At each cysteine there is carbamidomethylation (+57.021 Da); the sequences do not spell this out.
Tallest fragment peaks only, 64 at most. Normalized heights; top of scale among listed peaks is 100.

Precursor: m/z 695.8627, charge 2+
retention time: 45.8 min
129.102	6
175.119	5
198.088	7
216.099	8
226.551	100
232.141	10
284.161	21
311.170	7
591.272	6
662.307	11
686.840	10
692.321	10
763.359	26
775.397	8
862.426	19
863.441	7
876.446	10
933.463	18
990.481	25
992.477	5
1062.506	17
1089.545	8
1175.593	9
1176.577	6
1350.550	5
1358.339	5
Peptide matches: {"STIVNIASAEETR": "very high"}
Modified residues: none
Calculated monoisotopic mass: 1389.7100 Da
Mass error: +0.6 ppm
Observed mass: 1389.711 Da
Fragment assignments: 763.359 is y7, 990.481 is y9, 284.161 is b3-H2O, 876.446 is y8, 692.321 is y6, 1089.545 is y10, 175.119 is y1
Probable co-eluting peptide: QSLEASLAETEGR, 2+, precursor 695.84. Ions: 216.099 is b2, 232.141 is y2, 591.272 is y5, 662.307 is y6, 775.397 is y7, 862.426 is y8, 933.463 is y9, 1062.506 is y10, 1175.593 is y11

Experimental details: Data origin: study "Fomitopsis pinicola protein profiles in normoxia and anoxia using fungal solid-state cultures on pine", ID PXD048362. Source species: Fomitopsis pinicola. Protein digestion was performed with trypsin. Instrument | Orbitrap Exploris 480.